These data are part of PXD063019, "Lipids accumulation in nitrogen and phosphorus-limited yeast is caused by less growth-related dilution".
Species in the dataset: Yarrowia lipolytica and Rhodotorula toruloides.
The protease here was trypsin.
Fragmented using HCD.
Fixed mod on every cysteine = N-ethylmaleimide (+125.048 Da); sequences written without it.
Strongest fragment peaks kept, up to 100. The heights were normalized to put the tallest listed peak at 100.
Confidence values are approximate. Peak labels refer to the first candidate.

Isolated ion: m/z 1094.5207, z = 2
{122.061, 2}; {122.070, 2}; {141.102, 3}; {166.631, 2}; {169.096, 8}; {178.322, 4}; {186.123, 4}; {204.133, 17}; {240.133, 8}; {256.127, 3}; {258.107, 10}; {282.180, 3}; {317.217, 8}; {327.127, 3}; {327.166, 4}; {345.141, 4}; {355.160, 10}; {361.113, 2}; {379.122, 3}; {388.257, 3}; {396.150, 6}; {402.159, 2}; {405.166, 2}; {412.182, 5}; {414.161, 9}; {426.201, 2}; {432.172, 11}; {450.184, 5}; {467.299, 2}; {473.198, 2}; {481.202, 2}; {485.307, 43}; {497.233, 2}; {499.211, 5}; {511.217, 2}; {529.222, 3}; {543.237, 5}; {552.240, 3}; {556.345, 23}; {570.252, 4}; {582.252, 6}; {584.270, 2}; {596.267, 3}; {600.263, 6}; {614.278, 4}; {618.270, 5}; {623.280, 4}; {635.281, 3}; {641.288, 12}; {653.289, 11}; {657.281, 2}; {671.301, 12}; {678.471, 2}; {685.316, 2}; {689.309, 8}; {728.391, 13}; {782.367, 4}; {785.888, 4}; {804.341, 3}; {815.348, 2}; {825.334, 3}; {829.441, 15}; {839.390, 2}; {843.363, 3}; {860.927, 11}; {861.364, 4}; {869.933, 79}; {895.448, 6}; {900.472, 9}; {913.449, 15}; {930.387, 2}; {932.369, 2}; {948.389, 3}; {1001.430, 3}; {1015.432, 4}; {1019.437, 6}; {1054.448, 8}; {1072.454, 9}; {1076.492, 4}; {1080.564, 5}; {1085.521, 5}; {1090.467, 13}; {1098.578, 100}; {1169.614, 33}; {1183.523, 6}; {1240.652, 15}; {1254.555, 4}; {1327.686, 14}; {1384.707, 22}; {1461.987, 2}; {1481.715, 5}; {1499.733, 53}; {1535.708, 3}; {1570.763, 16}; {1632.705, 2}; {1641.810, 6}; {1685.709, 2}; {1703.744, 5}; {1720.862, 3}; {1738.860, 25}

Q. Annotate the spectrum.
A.
204.13 y2+ +GK
317.22 y3+ +I
388.26 y4+ +A
485.31 y5+ +P
556.35 y6+ +A
728.39 y8+ +GD
829.44 y9+ +T
900.47 y10+ +A
1098.58 y12+ +PT
1169.61 y13+ +A
1240.65 y14+ +A
1327.69 y15+ +S
1384.71 y16+ +G
1499.73 y17+ +N[Deamidated]
1570.76 y18+ +A
785.89 y18++
1641.81 y19+ +A
1738.86 y20+ +P
869.93 y20++
913.45 y21++ +S
450.18 b5+
618.27 b7+ +PA
689.31 b8+ +A
804.34 b9+ +N[Deamidated]
861.36 b10+ +G
948.39 b11+ +S
1019.44 b12+ +A
1090.47 b13+ +A
1632.71 b19+
1703.74 b20+ +A
186.12 y2-H2O+
1080.56 y12-H2O+
1481.72 y17-H2O+
1720.86 y20-H2O+
860.93 y20-H2O++
258.11 b3-H2O+
345.14 b4-H2O+
432.17 b5-H2O+
529.22 b6-H2O+
600.26 b7-H2O+
671.30 b8-H2O+
930.39 b11-H2O+
1072.45 b13-H2O+
1685.71 b20-H2O+
1085.52 p-H2O++
141.10 internal PA-CO
169.10 internal PA
240.13 internal PAA
256.13 internal SPA
282.18 internal PAI
327.17 internal SPAA
355.16 internal PAAN[Deamidated]
412.18 internal PAAN[Deamidated]G
499.21 internal PAAN[Deamidated]GS
543.24 internal PTATGD

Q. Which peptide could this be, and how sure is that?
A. SSTSSPAAN[Deamidated]GSAAPTATGDAPAIGK
ID confidence: confident

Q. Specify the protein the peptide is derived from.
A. BY PROTMAP: gi|342321617|gb|EGU13550.1| Proteophosphoglycan ppg4 [Rhodotorula glutinis ATCC 204091] (FGENESH: predicted gene_8.97, A0A0K3CMJ6, Rhodotorula toruloides), residues 175 to 199.